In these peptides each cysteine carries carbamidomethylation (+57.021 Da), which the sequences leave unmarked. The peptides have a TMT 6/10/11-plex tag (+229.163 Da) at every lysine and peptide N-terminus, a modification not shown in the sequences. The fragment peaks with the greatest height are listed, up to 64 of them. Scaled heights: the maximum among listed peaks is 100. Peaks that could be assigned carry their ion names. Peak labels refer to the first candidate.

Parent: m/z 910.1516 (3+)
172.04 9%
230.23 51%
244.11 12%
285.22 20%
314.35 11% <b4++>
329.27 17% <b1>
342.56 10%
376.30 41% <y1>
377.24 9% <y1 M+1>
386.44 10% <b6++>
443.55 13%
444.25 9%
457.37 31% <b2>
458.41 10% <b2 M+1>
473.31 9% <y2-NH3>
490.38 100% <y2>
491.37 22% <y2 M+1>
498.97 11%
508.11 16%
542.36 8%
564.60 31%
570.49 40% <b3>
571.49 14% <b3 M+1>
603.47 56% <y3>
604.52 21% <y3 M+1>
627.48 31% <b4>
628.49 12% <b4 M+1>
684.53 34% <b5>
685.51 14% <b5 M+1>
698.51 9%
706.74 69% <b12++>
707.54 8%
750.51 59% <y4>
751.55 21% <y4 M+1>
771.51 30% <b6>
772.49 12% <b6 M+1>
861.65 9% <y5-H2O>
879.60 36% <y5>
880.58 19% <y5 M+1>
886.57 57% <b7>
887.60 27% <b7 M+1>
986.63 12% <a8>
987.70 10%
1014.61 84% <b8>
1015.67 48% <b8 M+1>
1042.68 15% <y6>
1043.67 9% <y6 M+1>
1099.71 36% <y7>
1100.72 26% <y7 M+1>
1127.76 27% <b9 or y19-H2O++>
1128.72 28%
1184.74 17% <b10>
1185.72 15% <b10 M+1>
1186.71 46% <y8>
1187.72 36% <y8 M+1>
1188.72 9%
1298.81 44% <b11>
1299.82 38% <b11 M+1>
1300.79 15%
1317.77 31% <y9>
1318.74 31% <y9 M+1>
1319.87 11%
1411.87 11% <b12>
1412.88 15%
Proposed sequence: VQLGGSDQLGNIMSGYEFINK, 0.99
Theoretical neutral mass: 2727.4307 Da
Explained intensity: 82%
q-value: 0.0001
Protein match: Tyrosine--tRNA ligase, mitochondrial (YARS2, Q9Y2Z4)
Stretches of unproven order: L9-G10

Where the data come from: Biological source: Homo sapiens. The proteins underwent trypsin digestion. Setup: Orbitrap Fusion, HCD. Fragments were measured at unit resolution, so match them within 0.5 m/z.